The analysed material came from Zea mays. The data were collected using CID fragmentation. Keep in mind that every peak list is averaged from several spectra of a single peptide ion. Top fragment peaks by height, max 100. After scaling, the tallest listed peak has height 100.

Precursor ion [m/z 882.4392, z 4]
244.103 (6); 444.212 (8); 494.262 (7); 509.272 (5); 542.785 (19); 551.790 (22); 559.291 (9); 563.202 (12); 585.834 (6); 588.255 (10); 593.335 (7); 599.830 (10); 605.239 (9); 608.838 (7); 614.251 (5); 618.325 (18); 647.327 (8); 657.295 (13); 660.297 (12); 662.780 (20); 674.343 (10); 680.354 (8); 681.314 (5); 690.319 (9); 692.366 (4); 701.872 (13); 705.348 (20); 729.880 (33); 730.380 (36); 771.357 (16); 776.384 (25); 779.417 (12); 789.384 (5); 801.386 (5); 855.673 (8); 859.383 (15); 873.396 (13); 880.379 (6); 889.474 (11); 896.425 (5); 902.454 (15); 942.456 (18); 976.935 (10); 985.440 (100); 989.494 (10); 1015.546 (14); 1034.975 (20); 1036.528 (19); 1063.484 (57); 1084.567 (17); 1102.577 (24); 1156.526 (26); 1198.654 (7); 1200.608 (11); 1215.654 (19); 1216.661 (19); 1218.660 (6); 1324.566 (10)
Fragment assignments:
mz,ion
244.10,internal WG
444.21,internal SIWG
542.79,b11-H2O^2
551.79,b11^2
559.29,internal PLNPH
593.34,b6
605.24,y5
614.25,y12^2
657.30,y19^3
662.78,y13^2
690.32,y20^3
692.37,b13-H2O^2
729.88,b14^2
730.38,b14^2 M+1
771.36,y22^3
779.42,b15^2
880.38,y17^2
902.45,b9
976.94,y19-NH3^2
985.44,y19^2
1015.55,b10
1034.98,y20^2
1063.48,y21^2
1084.57,b11-H2O
1102.58,b11
1156.53,y22^2
1215.65,b12
1216.66,b12 M+1
1324.57,y13
Assignment: ALVATHPDPISIWGVPLNPHSPPPGAANDDADER
ID confidence: high
Close rivals: none
Chemical formula: C156H236N44O50